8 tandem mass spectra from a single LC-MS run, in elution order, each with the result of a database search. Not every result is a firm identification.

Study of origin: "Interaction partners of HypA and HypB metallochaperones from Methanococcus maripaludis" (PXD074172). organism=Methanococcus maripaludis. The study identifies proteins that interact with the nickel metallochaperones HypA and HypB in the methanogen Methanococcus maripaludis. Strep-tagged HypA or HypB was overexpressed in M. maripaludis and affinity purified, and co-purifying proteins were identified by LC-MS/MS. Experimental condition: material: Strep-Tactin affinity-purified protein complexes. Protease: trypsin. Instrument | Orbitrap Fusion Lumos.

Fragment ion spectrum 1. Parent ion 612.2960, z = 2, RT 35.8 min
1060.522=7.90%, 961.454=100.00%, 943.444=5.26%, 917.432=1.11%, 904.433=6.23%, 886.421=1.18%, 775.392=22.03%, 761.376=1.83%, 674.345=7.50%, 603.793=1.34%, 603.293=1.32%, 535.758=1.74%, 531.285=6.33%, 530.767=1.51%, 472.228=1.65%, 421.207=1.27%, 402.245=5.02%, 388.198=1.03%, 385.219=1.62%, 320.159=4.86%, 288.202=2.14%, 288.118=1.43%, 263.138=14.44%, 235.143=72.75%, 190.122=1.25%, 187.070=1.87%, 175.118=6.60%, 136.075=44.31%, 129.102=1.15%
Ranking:
#1 YVGETE[Methyl]ENLR (85%)
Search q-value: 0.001
Order not shown by the fragments: none
Matched peaks:
1060.522=7.90% "y9", 961.454=100.00% "y8", 943.444=5.26% "y8-H2O", 917.432=1.11% "n/a", 904.433=6.23% "y7", 886.421=1.18% "y7-H2O", 775.392=22.03% "y6", 761.376=1.83% "n/a", 674.345=7.50% "y5", 603.793=1.34% "precursor-H2O²⁺ iso1", 603.293=1.32% "precursor-H2O²⁺", 535.758=1.74% "n/a", 531.285=6.33% "y4", 530.767=1.51% "y9²⁺", 472.228=1.65% "y8-H2O²⁺", 421.207=1.27% "n/a", 402.245=5.02% "y3", 388.198=1.03% "y6²⁺", 385.219=1.62% "y3-NH3", 320.159=4.86% "b3", 288.202=2.14% "y2", 288.118=1.43% "int GET", 263.138=14.44% "b2", 235.143=72.75% "a2", 190.122=1.25% "n/a", 187.070=1.87% "int GE", 175.118=6.60% "y1", 136.075=44.31% "imm Y", 129.102=1.15% "n/a"

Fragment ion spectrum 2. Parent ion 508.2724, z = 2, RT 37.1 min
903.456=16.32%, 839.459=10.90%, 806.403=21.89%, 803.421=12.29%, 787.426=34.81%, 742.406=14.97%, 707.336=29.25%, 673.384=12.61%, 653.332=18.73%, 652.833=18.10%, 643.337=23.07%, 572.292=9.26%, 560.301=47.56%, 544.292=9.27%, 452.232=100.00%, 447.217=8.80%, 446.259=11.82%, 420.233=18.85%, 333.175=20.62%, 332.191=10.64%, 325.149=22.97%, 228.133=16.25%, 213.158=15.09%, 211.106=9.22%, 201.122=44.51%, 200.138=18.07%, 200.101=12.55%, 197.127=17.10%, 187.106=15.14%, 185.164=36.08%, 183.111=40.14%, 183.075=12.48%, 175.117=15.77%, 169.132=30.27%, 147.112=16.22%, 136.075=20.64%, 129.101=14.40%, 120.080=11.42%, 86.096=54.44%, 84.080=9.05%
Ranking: unassigned

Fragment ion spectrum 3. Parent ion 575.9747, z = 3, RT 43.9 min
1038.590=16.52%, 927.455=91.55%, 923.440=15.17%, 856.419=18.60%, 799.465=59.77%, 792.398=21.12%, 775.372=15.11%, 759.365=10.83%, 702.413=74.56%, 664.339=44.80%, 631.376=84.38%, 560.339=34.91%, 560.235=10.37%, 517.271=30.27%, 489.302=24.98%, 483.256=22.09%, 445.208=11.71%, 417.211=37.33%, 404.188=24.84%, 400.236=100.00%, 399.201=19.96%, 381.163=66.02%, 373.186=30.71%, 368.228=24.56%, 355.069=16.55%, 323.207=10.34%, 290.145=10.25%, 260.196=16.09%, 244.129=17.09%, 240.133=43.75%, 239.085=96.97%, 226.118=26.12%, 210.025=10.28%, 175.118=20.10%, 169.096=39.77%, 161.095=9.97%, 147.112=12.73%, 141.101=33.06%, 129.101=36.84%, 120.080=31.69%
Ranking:
#1 FDTVD[Dehydrated]KPAAPAAATQLK (30%)
#2 FDT[Dehydrated]VDKPAAPAAATQLK (30%)
#3 FD[Dehydrated]TVDKPAAPAAATQLK (30%)
Positional isomers that this scan does not fully resolve.
Organism: Methanococcus maripaludis
Matched peaks, taking the likeliest candidate:
1038.590=16.52% "y11", 927.455=91.55% "b9", 923.440=15.17% "n/a", 856.419=18.60% "b8", 799.465=59.77% "y8", 792.398=21.12% "n/a", 775.372=15.11% "n/a", 759.365=10.83% "n/a", 702.413=74.56% "y7", 664.339=44.80% "n/a", 631.376=84.38% "y6", 560.339=34.91% "y5", 560.235=10.37% "b5", 517.271=30.27% "n/a", 489.302=24.98% "y4", 483.256=22.09% "n/a", 445.208=11.71% "b4-H2O", 417.211=37.33% "n/a", 404.188=24.84% "n/a", 400.236=100.00% "y8²⁺", 399.201=19.96% "n/a", 381.163=66.02% "n/a", 373.186=30.71% "n/a", 368.228=24.56% "int KPAA", 355.069=16.55% "n/a", 323.207=10.34% "n/a", 290.145=10.25% "n/a", 260.196=16.09% "y2", 244.129=17.09% "int AAT", 240.133=43.75% "int PAA", 239.085=96.97% "n/a", 226.118=26.12% "int D[Dehydrated]K", 210.025=10.28% "n/a", 175.118=20.10% "n/a", 169.096=39.77% "int PA", 161.095=9.97% "n/a", 147.112=12.73% "y1", 141.101=33.06% "int PA-CO", 129.101=36.84% "y1-H2O", 120.080=31.69% "imm F"

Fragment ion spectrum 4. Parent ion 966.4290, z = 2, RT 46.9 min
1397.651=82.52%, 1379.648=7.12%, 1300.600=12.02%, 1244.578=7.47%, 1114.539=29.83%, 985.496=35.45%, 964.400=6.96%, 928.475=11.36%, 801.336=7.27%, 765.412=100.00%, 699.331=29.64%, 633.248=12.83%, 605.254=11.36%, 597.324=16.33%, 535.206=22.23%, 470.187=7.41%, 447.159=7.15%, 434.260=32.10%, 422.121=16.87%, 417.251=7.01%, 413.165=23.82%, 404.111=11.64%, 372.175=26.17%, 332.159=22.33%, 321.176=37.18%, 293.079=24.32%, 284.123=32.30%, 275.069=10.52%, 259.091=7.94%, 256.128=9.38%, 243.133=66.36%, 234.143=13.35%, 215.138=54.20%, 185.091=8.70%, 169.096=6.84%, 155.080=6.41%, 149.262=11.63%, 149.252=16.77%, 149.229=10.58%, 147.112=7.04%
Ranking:
#1 LEEM[Dioxidation]PGEEGYPAYLSSK (90%)
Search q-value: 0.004
Organism: Methanococcus maripaludis
Order not shown by the fragments: L1-E2, G6-E7, P11-A12
Matched peaks:
1397.651=82.52% "y13", 1379.648=7.12% "y13-H2O", 1300.600=12.02% "y12", 1244.578=7.47% "n/a", 1114.539=29.83% "y10", 985.496=35.45% "y9", 964.400=6.96% "n/a", 928.475=11.36% "y8", 801.336=7.27% "n/a", 765.412=100.00% "y7", 699.331=29.64% "y13²⁺", 633.248=12.83% "int PGEEGY", 605.254=11.36% "n/a", 597.324=16.33% "y5", 535.206=22.23% "b4", 470.187=7.41% "int PGEEG", 447.159=7.15% "n/a", 434.260=32.10% "y4", 422.121=16.87% "int EEM[Dioxidation]", 417.251=7.01% "n/a", 413.165=23.82% "int PGEE", 404.111=11.64% "int EEM[Dioxidation]-H2O", 372.175=26.17% "b3", 332.159=22.33% "int YPA", 321.176=37.18% "y3", 293.079=24.32% "int EM[Dioxidation]", 284.123=32.30% "int PGE", 275.069=10.52% "int EM[Dioxidation]-H2O", 259.091=7.94% "int EE", 256.128=9.38% "n/a", 243.133=66.36% "b2", 234.143=13.35% "y2", 215.138=54.20% "a2", 185.091=8.70% "n/a", 169.096=6.84% "int PA", 155.080=6.41% "int PG", 149.262=11.63% "n/a", 149.252=16.77% "n/a", 149.229=10.58% "n/a", 147.112=7.04% "y1"

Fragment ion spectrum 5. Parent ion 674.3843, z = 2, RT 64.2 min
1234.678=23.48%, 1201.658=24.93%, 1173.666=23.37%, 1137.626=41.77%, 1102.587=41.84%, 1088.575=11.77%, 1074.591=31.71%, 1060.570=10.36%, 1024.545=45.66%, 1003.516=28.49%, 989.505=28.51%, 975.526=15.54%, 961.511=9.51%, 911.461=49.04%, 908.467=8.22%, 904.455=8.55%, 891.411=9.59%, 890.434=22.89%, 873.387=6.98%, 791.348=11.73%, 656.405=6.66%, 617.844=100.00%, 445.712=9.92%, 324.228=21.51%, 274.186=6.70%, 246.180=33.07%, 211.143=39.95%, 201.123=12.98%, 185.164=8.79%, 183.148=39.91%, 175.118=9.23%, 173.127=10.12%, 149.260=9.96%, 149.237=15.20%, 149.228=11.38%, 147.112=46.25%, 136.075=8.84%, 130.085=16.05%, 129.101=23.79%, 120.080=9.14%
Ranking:
#1 IPLLGQEMVVVK with a sodium ion in place of a proton (+21.982 Da); the site is not settled (90%)
Organism: Methanococcus maripaludis
Matched peaks:
1234.678=23.48% "y11", 1201.658=24.93% "b11", 1173.666=23.37% "a11", 1137.626=41.77% "y10", 1102.587=41.84% "b10", 1088.575=11.77% "n/a", 1074.591=31.71% "a10", 1060.570=10.36% "n/a", 1024.545=45.66% "y9", 1003.516=28.49% "b9", 989.505=28.51% "n/a", 975.526=15.54% "a9", 961.511=9.51% "n/a", 911.461=49.04% "y8", 908.467=8.22% "n/a", 904.455=8.55% "b8", 891.411=9.59% "n/a", 890.434=22.89% "n/a", 873.387=6.98% "n/a", 791.348=11.73% "n/a", 656.405=6.66% "n/a", 617.844=100.00% "y11²⁺", 445.712=9.92% "n/a", 324.228=21.51% "b3", 274.186=6.70% "n/a", 246.180=33.07% "y2", 211.143=39.95% "b2", 201.123=12.98% "n/a", 185.164=8.79% "n/a", 183.148=39.91% "a2", 175.118=9.23% "n/a", 173.127=10.12% "n/a", 149.260=9.96% "n/a", 149.237=15.20% "n/a", 149.228=11.38% "n/a", 147.112=46.25% "y1", 136.075=8.84% "n/a", 130.085=16.05% "y1-NH3", 129.101=23.79% "y1-H2O", 120.080=9.14% "n/a"

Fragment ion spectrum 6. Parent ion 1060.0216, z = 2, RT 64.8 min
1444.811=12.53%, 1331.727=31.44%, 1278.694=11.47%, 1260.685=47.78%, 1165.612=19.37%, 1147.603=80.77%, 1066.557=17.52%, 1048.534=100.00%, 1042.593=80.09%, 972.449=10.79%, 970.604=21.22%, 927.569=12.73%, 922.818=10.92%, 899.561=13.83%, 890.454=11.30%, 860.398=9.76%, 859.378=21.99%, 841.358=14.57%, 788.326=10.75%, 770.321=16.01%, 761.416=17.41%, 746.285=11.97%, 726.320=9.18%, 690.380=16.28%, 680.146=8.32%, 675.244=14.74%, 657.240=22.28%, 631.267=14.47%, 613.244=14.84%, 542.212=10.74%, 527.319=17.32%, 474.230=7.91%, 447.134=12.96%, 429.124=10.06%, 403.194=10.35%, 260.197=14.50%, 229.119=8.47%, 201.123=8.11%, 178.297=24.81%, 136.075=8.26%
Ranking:
#1 LDTDDDLAIVGTEAYE[Dehydrated]GVIK (85%)
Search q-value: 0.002
Organism: Methanococcus maripaludis
Order not shown by the fragments: L1-D2, T3-D6, G11-T12, E16-V18, I19-K20
Matched peaks:
1444.811=12.53% "y14", 1331.727=31.44% "y13", 1278.694=11.47% "n/a", 1260.685=47.78% "y12", 1165.612=19.37% "n/a", 1147.603=80.77% "y11", 1066.557=17.52% "n/a", 1048.534=100.00% "y10", 1042.593=80.09% "n/a", 972.449=10.79% "b9", 970.604=21.22% "n/a", 927.569=12.73% "n/a", 922.818=10.92% "n/a", 899.561=13.83% "n/a", 890.454=11.30% "y8", 860.398=9.76% "n/a", 859.378=21.99% "b8", 841.358=14.57% "b8-H2O", 788.326=10.75% "b7", 770.321=16.01% "b7-H2O", 761.416=17.41% "y7", 746.285=11.97% "n/a", 726.320=9.18% "n/a", 690.380=16.28% "y6", 680.146=8.32% "n/a", 675.244=14.74% "b6", 657.240=22.28% "b6-H2O", 631.267=14.47% "n/a", 613.244=14.84% "n/a", 542.212=10.74% "b5-H2O", 527.319=17.32% "y5", 474.230=7.91% "n/a", 447.134=12.96% "int DTDD", 429.124=10.06% "n/a", 403.194=10.35% "n/a", 260.197=14.50% "y2", 229.119=8.47% "b2", 201.123=8.11% "a2", 178.297=24.81% "n/a", 136.075=8.26% "imm Y"

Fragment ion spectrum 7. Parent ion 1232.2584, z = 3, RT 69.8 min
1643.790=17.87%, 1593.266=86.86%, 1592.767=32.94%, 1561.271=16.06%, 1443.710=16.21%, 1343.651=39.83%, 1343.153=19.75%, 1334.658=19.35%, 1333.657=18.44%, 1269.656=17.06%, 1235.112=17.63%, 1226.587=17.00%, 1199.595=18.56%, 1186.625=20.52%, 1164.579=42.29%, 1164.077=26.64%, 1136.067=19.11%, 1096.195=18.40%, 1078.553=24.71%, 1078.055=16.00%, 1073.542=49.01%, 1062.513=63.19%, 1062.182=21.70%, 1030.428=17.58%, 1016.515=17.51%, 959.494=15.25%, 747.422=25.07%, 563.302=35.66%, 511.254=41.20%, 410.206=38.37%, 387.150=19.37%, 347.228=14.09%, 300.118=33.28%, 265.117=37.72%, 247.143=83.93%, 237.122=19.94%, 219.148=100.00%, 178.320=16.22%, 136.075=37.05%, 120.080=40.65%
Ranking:
#1 FVYTPSDSLSEAAGN[Deamidated]AITGASHAIM[Oxidation]IGGPDAISETVK (80%)
Matched peaks:
1643.790=17.87% "n/a", 1593.266=86.86% "y33²⁺ iso1", 1592.767=32.94% "y33²⁺", 1561.271=16.06% "n/a", 1443.710=16.21% "n/a", 1343.651=39.83% "y28²⁺ iso1", 1343.153=19.75% "y28²⁺", 1334.658=19.35% "y13 iso1", 1333.657=18.44% "y13", 1269.656=17.06% "y13-CH4SO", 1235.112=17.63% "y26²⁺", 1226.587=17.00% "precursor-NH3³⁺", 1199.595=18.56% "y25²⁺", 1186.625=20.52% "y12", 1164.579=42.29% "y24²⁺ iso1", 1164.077=26.64% "y24²⁺", 1136.067=19.11% "n/a", 1096.195=18.40% "n/a", 1078.553=24.71% "y22²⁺ iso1", 1078.055=16.00% "y22²⁺", 1073.542=49.01% "y11", 1062.513=63.19% "n/a", 1062.182=21.70% "n/a", 1030.428=17.58% "n/a", 1016.515=17.51% "y10", 959.494=15.25% "y9", 747.422=25.07% "y7", 563.302=35.66% "y5", 511.254=41.20% "b4", 410.206=38.37% "b3", 387.150=19.37% "int PSDS", 347.228=14.09% "y3", 300.118=33.28% "int PSD", 265.117=37.72% "int YT", 247.143=83.93% "b2", 237.122=19.94% "int YT-CO", 219.148=100.00% "a2", 178.320=16.22% "n/a", 136.075=37.05% "imm Y", 120.080=40.65% "imm F"

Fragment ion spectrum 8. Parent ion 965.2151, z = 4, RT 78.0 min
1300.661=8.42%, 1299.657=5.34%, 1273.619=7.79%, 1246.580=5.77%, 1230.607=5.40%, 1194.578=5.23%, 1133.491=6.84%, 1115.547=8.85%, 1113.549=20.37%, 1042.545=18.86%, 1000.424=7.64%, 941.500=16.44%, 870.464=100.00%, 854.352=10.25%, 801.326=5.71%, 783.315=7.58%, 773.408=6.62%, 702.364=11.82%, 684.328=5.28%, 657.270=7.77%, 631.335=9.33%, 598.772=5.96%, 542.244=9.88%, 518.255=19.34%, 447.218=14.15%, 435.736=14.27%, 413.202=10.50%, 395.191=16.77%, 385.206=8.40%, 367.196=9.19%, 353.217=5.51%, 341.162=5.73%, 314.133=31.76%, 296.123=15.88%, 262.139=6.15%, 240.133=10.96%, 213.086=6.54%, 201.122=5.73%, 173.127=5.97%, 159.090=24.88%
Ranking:
#1 [Delta:H(2)C(2)]-EGTVEDGSAQITVSASAESDEIKDLWATAPAAIAGQDK (40%)
Matched peaks:
1300.661=8.42% "y13 iso1", 1299.657=5.34% "y13", 1273.619=7.79% "n/a", 1246.580=5.77% "n/a", 1230.607=5.40% "n/a", 1194.578=5.23% "n/a", 1133.491=6.84% "n/a", 1115.547=8.85% "n/a", 1113.549=20.37% "n/a", 1042.545=18.86% "y11", 1000.424=7.64% "b10", 941.500=16.44% "y10", 870.464=100.00% "y9", 854.352=10.25% "b9-H2O", 801.326=5.71% "b8", 783.315=7.58% "b8-H2O", 773.408=6.62% "y8", 702.364=11.82% "n/a", 684.328=5.28% "n/a", 657.270=7.77% "b6", 631.335=9.33% "y6", 598.772=5.96% "n/a", 542.244=9.88% "b5", 518.255=19.34% "y5", 447.218=14.15% "y4", 435.736=14.27% "y9²⁺", 413.202=10.50% "b4", 395.191=16.77% "b4-H2O", 385.206=8.40% "a4", 367.196=9.19% "n/a", 353.217=5.51% "int PAAI", 341.162=5.73% "n/a", 314.133=31.76% "b3", 296.123=15.88% "b3-H2O", 262.139=6.15% "y2", 240.133=10.96% "int APA", 213.086=6.54% "b2", 201.122=5.73% "int TV", 173.127=5.97% "int TV-CO", 159.090=24.88% "imm W"